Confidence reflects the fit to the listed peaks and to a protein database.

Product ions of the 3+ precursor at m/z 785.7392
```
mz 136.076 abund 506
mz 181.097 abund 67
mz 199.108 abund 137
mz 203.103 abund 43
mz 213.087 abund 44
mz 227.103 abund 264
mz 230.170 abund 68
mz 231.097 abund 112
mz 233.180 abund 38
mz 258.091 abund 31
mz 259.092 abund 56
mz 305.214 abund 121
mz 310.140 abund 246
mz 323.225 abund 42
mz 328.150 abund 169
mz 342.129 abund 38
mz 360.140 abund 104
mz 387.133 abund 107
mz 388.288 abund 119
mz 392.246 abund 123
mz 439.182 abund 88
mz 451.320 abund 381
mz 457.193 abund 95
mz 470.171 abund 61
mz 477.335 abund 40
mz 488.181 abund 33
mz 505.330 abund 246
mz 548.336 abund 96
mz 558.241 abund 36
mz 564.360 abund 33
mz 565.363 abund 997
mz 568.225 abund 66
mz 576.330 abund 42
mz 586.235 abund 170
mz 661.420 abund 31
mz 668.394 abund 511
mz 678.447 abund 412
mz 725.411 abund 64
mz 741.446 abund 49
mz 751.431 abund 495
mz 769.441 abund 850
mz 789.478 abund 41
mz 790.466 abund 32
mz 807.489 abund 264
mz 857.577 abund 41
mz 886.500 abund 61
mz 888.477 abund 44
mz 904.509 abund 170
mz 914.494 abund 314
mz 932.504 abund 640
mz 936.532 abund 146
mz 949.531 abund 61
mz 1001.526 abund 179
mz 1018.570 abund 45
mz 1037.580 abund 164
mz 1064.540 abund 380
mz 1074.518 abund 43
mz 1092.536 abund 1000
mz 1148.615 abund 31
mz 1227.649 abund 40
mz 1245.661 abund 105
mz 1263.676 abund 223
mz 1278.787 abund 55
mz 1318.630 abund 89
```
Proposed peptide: [+304.2071]-SLYTYC[+57.0215]PETEEINK[+304.2071] - confident, 99%
Modified residues: a TMTpro tag on the N-terminus, carbamidomethylation on C6 and a TMTpro tag on K14
Chemical formula: C92[13C]14H165N19[15N]4O34S
Calculated monoisotopic mass: 2354.1961 Da
Share of listed intensity explained: 89%
Bond coverage: 12 of 13
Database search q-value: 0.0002
From protein: Calmodulin-regulated spectrin-associated protein 2 (Camsap2, D4AEC2)
Order not shown by the fragments: P7-E8
Peak annotations:
136.076  imm. Y
199.108  int PE-CO
203.103  int ET-CO
213.087  int ET-H2O
227.103  int PE
231.097  int ET
258.091  int C[+57.0215]P
259.092  int EE
305.214  intact tag
310.140  int PET-H2O
328.150  int PET
342.129  int ETE-H2O
360.140  int ETE
387.133  int C[+57.0215]PE
392.246  b1
451.320  y1
457.193  int PETE
477.335  a2
488.181  int C[+57.0215]PET
505.330  b2
548.336  y2-NH3
565.363  y2
586.235  int PETEE
661.420  y3-NH3
668.394  b3
678.447  y3
741.446  a4
751.431  b4-H2O
769.441  b4
789.478  y4-H2O
790.466  y4-NH3
807.489  y4
904.509  a5
914.494  b5-H2O
932.504  b5
936.532  y5
1037.580  y6
1064.540  a6
1074.518  b6-H2O
1092.536  b6
1148.615  y7-H2O
1245.661  y8-H2O
1263.676  y8
1318.630  b8

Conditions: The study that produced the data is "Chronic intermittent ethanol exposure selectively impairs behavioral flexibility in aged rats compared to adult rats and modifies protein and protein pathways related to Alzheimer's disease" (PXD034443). Sampled organism(s): Rattus norvegicus. Sample details: material: hippocampus; time: young adult (8 weeks old at start); tmt mix: ethanol gavage and water gavage rats; fraction: 22. The peptides come from proteins digested with trypsin. Source instrument: Q Exactive HF.